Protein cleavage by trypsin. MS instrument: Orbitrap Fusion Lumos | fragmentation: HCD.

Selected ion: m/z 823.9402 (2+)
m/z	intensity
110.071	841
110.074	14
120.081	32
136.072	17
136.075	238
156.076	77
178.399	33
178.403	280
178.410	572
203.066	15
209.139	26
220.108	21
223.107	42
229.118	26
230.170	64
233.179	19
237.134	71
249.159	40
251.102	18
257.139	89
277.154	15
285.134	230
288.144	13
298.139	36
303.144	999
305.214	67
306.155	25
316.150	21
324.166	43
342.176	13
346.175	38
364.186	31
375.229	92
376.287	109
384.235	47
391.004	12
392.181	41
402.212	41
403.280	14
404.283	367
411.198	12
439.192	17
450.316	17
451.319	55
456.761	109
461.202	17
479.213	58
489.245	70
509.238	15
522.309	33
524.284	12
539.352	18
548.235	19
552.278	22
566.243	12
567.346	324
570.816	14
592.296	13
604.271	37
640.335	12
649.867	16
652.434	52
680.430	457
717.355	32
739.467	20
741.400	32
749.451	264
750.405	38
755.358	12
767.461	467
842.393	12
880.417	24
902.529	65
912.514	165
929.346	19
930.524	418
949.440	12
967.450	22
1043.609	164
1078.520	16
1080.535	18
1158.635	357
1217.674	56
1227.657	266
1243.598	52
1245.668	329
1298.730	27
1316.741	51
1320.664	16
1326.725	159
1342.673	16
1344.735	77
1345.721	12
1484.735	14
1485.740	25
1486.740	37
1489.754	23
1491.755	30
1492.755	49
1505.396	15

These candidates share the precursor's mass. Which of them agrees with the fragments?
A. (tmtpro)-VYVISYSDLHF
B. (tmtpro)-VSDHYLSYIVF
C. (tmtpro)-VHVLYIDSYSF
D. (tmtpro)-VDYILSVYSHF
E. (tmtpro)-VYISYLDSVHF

Selected: E, (tmtpro)-VYISYLDSVHF. Matched fragment ions of the b and y series: 7 for A, 3 for B, 3 for C, 5 for D and 19 for E.

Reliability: 99%
Assigned peaks:
ion	m/z
y(2)	303.14
y(3)	402.21
y(4)	489.25
y(5)	604.27
y(6)	717.36
y(7)	880.42
y(8)	967.45
y(9)	1080.54
y(10)	1243.60
b(1)	404.28
b(2)	567.35
b(3)	680.43
b(4)	767.46
b(5)	930.52
b(6)	1043.61
b(7)	1158.64
b(8)	1245.67
b(9)	1344.74
b(10)++	741.40
y(2)-H2O	285.13
y(8)-H2O	949.44
b(4)-H2O	749.45
b(5)-H2O	912.51
b(8)-H2O	1227.66
b(9)-H2O	1326.73
a(1)	376.29
a(2)	539.35
a(3)	652.43
a(4)	739.47
a(5)	902.53
a(8)	1217.67
a(9)	1316.74
internal DS	203.07
internal VH-CO	209.14
internal SY-CO	223.11
internal LD	229.12
internal VH	237.13
internal YI-CO	249.16
internal SY	251.10
internal YI	277.15
internal LDS-H2O	298.14
internal SVH-H2O	306.16
internal LDS	316.15
internal SVH	324.17
internal YIS-H2O	346.18
internal YIS	364.19
internal YLD	392.18
internal DSVH	439.19
internal SYLD	479.21
Imm-H	110.07
Imm-F	120.08
Imm-Y	136.08
whole tag	305.21